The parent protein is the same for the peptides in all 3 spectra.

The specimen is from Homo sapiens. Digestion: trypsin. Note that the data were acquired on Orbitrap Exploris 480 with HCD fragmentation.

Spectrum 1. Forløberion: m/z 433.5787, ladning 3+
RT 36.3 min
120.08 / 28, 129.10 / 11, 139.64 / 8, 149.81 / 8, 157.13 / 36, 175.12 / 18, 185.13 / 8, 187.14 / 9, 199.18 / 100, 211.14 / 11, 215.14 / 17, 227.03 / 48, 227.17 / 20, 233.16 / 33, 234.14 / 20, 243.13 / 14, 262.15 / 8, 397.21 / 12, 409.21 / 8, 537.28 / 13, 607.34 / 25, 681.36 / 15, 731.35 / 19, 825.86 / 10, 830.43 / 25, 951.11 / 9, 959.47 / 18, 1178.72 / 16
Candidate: LILEVH[Carbamidomethyl]QFSR [very likely]
Ion assignments:
| m/z | ion |
|---|---|
| 120.08 | immonium F |
| 175.12 | y1 |
| 199.18 | a2 |
| 215.14 | LE-CO internal |
| 227.17 | b2 |
| 243.13 | LE internal |
| 262.15 | y2 |
| 409.21 | y3 |
| 537.28 | y4 |
| 731.35 | y5 |
| 830.43 | y6 |
| 959.47 | y7 |

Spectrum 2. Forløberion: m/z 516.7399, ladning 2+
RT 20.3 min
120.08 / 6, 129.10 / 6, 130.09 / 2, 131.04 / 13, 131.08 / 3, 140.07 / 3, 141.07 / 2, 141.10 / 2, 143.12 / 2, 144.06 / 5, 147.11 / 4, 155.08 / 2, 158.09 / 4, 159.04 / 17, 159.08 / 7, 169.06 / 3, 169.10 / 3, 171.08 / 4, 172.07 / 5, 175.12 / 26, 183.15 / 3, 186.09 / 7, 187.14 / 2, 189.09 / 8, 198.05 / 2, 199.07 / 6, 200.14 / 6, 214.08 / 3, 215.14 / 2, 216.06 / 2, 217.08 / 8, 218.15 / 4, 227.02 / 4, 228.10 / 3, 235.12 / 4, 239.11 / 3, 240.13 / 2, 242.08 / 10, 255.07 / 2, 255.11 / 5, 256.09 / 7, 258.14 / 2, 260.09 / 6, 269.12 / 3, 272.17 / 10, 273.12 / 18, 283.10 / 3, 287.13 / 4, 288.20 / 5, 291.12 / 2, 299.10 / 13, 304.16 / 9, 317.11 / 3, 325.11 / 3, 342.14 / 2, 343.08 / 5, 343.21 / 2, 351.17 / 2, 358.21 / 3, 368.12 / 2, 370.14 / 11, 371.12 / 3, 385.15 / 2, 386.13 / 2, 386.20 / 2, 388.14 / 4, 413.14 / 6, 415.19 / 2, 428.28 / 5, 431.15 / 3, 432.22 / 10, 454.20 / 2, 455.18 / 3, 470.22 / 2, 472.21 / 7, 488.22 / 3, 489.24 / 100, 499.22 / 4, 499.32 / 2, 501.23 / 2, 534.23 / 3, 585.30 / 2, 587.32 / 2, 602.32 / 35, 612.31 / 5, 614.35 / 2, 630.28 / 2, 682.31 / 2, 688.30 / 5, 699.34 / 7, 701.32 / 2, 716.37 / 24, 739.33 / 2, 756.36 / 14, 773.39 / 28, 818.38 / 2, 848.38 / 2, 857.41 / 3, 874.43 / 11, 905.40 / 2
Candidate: [Carbamyl]-DTGNIGQER [very likely]
Ion assignments:
| m/z | ion |
|---|---|
| 131.04 | a1 |
| 131.08 | TG-CO internal |
| 141.07 | TG-H2O internal |
| 158.09 | y1-NH3 |
| 159.04 | b1 |
| 159.08 | TG internal |
| 172.07 | GN internal |
| 175.12 | y1 |
| 186.09 | GQ internal |
| 242.08 | b2-H2O |
| 255.11 | TGN-H2O internal |
| 260.09 | b2 |
| 273.12 | TGN internal |
| 287.13 | y2-NH3 |
| 299.10 | b3-H2O |
| 304.16 | y2 |
| 317.11 | b3 |
| 413.14 | b4-H2O |
| 415.19 | y3-NH3 |
| 431.15 | b4 |
| 432.22 | y3 |
| 472.21 | y4-NH3 |
| 489.24 | y4 |
| 585.30 | y5-NH3 |
| 602.32 | y5 |
| 699.34 | y6-NH3 |
| 716.37 | y6 |
| 756.36 | y7-NH3 |
| 773.39 | y7 |
| 857.41 | y8-NH3 |
| 874.43 | y8 |

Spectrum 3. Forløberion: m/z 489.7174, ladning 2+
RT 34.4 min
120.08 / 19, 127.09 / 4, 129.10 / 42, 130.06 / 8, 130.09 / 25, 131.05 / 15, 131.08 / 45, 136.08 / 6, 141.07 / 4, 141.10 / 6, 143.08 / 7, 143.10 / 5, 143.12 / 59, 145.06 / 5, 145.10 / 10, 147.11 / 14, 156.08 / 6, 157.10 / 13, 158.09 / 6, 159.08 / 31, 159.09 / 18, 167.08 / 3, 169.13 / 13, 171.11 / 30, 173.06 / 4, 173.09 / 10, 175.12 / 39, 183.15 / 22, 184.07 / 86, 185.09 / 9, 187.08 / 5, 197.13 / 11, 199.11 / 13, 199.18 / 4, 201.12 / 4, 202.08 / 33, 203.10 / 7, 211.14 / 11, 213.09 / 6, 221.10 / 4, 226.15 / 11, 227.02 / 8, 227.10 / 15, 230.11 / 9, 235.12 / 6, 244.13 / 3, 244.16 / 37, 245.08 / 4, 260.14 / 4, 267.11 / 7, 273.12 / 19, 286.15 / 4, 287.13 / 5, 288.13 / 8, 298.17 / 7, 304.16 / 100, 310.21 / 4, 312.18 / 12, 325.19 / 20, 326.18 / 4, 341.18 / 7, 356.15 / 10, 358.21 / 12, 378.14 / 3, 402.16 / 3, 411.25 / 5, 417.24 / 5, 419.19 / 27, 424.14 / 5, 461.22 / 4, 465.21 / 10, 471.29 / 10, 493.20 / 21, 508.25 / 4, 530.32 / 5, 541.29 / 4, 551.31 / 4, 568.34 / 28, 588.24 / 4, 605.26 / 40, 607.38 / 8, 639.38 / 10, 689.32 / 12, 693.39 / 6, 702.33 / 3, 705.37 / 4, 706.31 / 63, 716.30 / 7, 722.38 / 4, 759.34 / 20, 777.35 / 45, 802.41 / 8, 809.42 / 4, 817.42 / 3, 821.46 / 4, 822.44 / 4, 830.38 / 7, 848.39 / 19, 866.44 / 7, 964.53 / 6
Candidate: [Carbamyl]-SAATWDER [very likely]
Ion assignments:
| m/z | ion |
|---|---|
| 131.05 | b1 |
| 158.09 | y1-NH3 |
| 159.09 | immonium W |
| 175.12 | y1 |
| 184.07 | b2-H2O |
| 202.08 | b2 |
| 273.12 | b3 |
| 286.15 | y2-H2O |
| 287.13 | y2-NH3 |
| 304.16 | y2 |
| 402.16 | y3-NH3 |
| 419.19 | y3 |
| 588.24 | y4-NH3 |
| 605.26 | y4 |
| 706.31 | y5 |
| 759.34 | y6-H2O |
| 777.35 | y6 |
| 830.38 | y7-H2O |
| 848.39 | y7 |

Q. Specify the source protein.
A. Spectrin beta chain, non-erythrocytic 1 (SPTBN1, Q01082).